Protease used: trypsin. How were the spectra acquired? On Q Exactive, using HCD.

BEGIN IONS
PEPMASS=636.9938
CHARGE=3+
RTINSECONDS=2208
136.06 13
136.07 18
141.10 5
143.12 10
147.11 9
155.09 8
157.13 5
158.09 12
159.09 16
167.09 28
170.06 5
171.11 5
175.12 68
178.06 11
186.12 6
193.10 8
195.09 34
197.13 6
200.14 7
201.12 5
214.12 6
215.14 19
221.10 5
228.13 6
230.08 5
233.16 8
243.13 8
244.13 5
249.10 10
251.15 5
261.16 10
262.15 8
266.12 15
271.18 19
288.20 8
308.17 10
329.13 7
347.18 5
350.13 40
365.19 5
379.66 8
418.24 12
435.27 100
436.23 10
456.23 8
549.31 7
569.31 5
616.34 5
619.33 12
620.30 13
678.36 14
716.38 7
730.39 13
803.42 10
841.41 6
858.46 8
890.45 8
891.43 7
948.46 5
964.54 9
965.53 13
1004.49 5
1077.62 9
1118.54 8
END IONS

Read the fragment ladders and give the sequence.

Precursor m/z 636.9938 at 3+ works out to 1907.960 Da neutral mass.

y series | from C-terminus | start H2O + H+ (19.018):
y1 175.12: +156.10 = R
y2 262.15: +87.03 = S
y3 456.23: +194.08 = H(+57.02)
y4 569.31: +113.08 = L/I
y5 716.38: +147.07 = F
y6 803.42: +87.04 = S
y7 890.45: +87.03 = S
y8 1004.49: +114.04 = N
y9 1118.54: +114.05 = N
From the final y ion to the full peptide (MH+): 790.43 = residues left unassigned

b series from the N-terminal end, starting value H+ (1.007):
b2 266.12: +265.11 = a gap that may be H + Q (this step gives no order)
b3 365.19: +99.07 = V
b4 436.23: +71.04 = A
b5 549.31: +113.08 = L/I
b6 678.36: +129.05 = E

Given the precursor mass, the b ion at 678.36 and the y ion at 1118.54 break bonds that are 113.07 apart: L/I

What the steps support is (265.11 Da)VALELNNSSFLH(+57.02)SR; they leave the rest open. L = Leu or Ile.

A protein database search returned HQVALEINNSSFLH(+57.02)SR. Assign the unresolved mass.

265.11 Da is HQ, whose residues add up to 265.117.
Its calculated mass is 1907.960 Da, and the precursor gives 1907.960.

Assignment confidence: 90%
Annotation:
  175.12 y1
  262.15 y2
  456.23 y3
  569.31 y4
  716.38 y5
  803.42 y6
  890.45 y7
  1004.49 y8
  1118.54 y9
  266.12 b2
  365.19 b3
  436.23 b4
  549.31 b5
  678.36 b6
  158.09 y1-NH3
  249.10 b2-NH3
  347.18 b3-H2O